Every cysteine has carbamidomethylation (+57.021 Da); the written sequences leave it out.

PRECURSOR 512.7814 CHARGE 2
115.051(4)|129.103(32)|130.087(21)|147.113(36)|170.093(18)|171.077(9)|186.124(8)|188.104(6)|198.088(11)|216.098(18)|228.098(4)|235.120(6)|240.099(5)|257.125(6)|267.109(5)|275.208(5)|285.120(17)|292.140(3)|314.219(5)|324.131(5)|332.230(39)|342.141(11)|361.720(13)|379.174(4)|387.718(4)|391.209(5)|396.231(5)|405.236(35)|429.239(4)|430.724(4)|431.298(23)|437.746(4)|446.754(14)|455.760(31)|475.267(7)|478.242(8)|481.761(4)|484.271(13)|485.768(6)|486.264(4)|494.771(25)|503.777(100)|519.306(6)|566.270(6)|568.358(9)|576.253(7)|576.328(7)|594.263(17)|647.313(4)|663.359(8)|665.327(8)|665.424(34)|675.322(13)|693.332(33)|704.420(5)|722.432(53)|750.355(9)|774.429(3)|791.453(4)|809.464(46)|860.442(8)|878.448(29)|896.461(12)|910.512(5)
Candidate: GGTSGPHVGKK
Estimated confidence: 0.99
Mods: none
Chemical formula: C43H73N15O14
Error: +2.1 ppm
From protein: Enhancer of filamentation 1 (NEDD9, Q14511)
Precursor neutral mass: 1023.548 Da
Explained peaks:
503.777,precursor-H2O^2
722.432,y7
809.464,y8
332.230,y3
147.113,y1
405.236,y8^2
693.332,b8
129.103,y1-H2O
455.760,y9^2
878.448,b10
431.298,y4
130.087,y1-NH3
216.098,b3
285.120,b4-H2O
594.263,b7
446.754,y9-H2O^2
484.271,y10^2
675.322,b8-H2O
361.720,y7^2
342.141,b5-H2O
198.088,b3-H2O
568.358,y5
750.355,b9
860.442,b10-H2O
186.124,int GK
475.267,y10-H2O^2
576.253,b7-H2O
519.306,int PHVGK
566.270,a7
188.104,a3
235.120,int PH
396.231,y8-H2O^2
910.512,y9
314.219,y3-H2O
275.208,y2
391.209,int GPHV
430.724,b10-H2O^2
379.174,int SGPH
791.453,y8-H2O
115.051,b2
292.140,int GPH

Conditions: Species of origin: Homo sapiens. Spectra were acquired by HCD fragmentation.